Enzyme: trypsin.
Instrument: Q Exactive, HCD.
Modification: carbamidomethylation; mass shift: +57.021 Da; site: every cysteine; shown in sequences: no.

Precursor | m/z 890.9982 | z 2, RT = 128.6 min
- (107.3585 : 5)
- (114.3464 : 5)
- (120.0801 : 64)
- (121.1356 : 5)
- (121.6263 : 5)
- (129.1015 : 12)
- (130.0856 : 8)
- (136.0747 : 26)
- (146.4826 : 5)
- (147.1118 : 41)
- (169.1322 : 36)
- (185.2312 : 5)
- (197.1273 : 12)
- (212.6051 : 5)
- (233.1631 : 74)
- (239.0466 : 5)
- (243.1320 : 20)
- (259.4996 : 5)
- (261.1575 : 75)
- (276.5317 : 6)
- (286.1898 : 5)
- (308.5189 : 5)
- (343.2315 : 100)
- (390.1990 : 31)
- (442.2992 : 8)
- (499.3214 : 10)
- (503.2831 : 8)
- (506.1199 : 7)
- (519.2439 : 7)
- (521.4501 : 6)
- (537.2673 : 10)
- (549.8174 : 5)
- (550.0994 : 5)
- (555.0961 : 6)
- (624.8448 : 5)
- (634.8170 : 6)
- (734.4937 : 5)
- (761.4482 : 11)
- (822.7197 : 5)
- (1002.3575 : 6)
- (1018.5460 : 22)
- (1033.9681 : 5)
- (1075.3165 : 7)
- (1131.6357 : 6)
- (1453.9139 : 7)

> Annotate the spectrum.
147.11 (y1 +K), 343.23 (y3 +PV), 442.30 (y4 +V), 499.32 (y5 +G), 761.45 (y7 +YV), 1018.55 (y9 +EQ), 1131.64 (y10 +I), 261.16 (b2 +IF), 503.28 (b4 +IE), 129.10 (y1-H2O), 130.09 (y1-NH3), 233.16 (a2), 169.13 (int VP-CO), 197.13 (int VP), 243.13 (int IE), 390.20 (int FIE), 519.24 (int EFIE), 537.27 (int FIEF), 120.08 (immonium F), 136.07 (immonium Y)

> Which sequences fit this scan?
IFIEFIEQYVGVPVK (prob. 98%)

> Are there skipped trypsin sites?
No missed cleavages.

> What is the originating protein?
Adenylosuccinate synthetase (Bm1_50695, A8QE42), residues 405 to 419 (other genes whose proteins hold it: 1).